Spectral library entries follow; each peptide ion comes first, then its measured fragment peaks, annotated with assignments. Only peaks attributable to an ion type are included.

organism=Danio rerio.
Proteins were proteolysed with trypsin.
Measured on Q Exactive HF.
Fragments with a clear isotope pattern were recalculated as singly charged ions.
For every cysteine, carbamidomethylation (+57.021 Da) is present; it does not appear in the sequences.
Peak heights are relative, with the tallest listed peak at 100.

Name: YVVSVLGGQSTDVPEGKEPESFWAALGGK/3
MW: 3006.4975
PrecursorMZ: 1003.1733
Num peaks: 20
235.144 30 a2
261.157 9 y3
263.139 38 b2
362.211 7 b3
374.242 10 y4
431.230 27 b4-18
445.276 5 y5
449.243 7 b4
530.300 14 b5-18
702.396 6 y7
1053.001 4 y20^2
1162.593 33 y11
1174.076 19 y23^2
1291.636 15 y12
1373.189 4 y27^2
1476.745 5 y14
1702.840 100 y16
1801.917 4 y17
2290.090 18 y22
2460.212 54 y24
ID confidence: confident, 99%

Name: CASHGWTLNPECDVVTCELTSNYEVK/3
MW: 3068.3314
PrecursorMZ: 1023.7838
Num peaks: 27
227.103 7 internal PE
246.182 6 y2
262.086 4 internal TC
387.136 6 internal PEC
391.129 5 internal TCE
502.162 41 internal PECD
538.286 5 y4
601.228 10 internal PECDV
652.329 6 y5
699.272 7 b6
739.364 26 y6
800.330 6 b7
840.412 23 y7
895.388 9 b8-18
913.396 23 b8
953.502 20 y8
1010.419 13 b9-17
1027.442 100 b9
1082.541 17 y9
1242.567 35 y10
1253.535 15 b11
1325.598 8 y11-18
1343.617 79 y11
1442.684 34 y12
1528.592 13 b13
1627.672 18 b14
1656.775 4 y14
ID confidence: confident, 99%

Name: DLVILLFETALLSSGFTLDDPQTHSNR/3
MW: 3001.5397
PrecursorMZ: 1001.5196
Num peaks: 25
213.160 8 internal LV
227.176 11 internal IL
229.119 45 b2
328.188 55 b3
376.193 16 y3
441.272 36 b4
513.255 11 y4
554.354 32 b5
667.443 10 b6
787.853 8 y14^2
831.384 7 y15^2
839.411 100 y7
944.463 11 y17^2
954.441 27 y8
1069.466 17 y9
1095.011 7 y20^2
1182.540 9 y10
1283.604 21 y11
1487.683 18 y13
1574.715 19 y14
1661.753 15 y15
1774.824 10 y16
2060.023 19 y19
2336.112 31 y21
2449.176 26 y22
ID confidence: confident, 99%